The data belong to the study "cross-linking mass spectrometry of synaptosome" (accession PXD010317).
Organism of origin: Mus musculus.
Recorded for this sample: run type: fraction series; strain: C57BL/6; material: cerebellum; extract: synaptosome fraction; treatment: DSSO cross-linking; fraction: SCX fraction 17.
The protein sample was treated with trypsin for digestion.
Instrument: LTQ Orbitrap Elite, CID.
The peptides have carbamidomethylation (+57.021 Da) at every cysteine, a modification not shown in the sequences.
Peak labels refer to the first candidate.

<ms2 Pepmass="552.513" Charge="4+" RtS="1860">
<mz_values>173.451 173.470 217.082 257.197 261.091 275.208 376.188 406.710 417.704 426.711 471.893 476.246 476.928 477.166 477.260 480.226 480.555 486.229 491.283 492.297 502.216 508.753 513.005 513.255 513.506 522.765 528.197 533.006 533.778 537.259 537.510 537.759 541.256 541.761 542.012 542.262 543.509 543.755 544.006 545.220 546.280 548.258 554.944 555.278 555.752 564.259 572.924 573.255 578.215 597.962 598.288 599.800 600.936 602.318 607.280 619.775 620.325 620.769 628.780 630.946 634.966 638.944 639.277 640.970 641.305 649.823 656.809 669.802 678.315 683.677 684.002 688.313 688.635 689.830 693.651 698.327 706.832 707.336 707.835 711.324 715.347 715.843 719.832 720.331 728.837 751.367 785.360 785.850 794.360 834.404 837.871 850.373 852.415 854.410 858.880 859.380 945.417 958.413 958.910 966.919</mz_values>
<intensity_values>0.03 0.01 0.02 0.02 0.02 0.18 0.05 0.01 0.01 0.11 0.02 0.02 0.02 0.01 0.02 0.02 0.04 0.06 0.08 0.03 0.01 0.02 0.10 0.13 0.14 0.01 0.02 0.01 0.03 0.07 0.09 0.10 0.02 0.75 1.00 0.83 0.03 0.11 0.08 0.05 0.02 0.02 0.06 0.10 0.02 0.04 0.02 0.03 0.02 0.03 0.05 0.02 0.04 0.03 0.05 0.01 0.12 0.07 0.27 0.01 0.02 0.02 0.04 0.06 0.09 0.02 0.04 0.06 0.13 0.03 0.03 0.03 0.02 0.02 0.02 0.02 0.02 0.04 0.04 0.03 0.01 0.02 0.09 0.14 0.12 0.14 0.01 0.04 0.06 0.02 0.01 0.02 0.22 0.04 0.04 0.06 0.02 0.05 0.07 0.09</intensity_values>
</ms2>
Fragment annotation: 275.208: y2, 491.283: y4, 620.325: y5, 751.367: y6, 376.188: y6^2, 852.415: y7, 426.711: y7^2, 476.246: y8^2, 641.305: y11^2, 689.830: y12^2, 554.944: y14^3, 597.962: y15^3, 640.970: y16^3, 683.677: y17^3, 513.005: y17^4, 545.220: b4, 564.259: b9^2, 628.780: b10^2, 678.315: b11^2, 728.837: b12^2, 486.229: b12^3, 794.360: b13^2, 858.880: b14^2, 572.924: b14^3, 966.919: b16^2, 257.197: y2-H2O, 602.318: y5-H2O, 834.404: y7-H2O, 417.704: y7-H2O^2, 528.197: b4-NH3, 619.775: b10-H2O^2, 669.802: b11-NH3^2, 719.832: b12-H2O^2, 720.331: b12-NH3^2, 785.360: b13-H2O^2, 785.850: b13-NH3^2, 850.373: b14-NH3^2, 958.413: b16-NH3^2, 548.258: p-NH3^4, 477.166: int. METD, 513.255: y17^4 M+1, 513.506: y17^4 M+2, 555.278: y14^3 M+1, 573.255: b14^3 M+1, 859.380: b14^2 M+1, 958.910: b16-NH3^2 M+1
Likeliest peptide: [Carbamyl]-DKEEQRPSNEVTMETDKK
How sure: 0.80
Other contenders: something else 0.20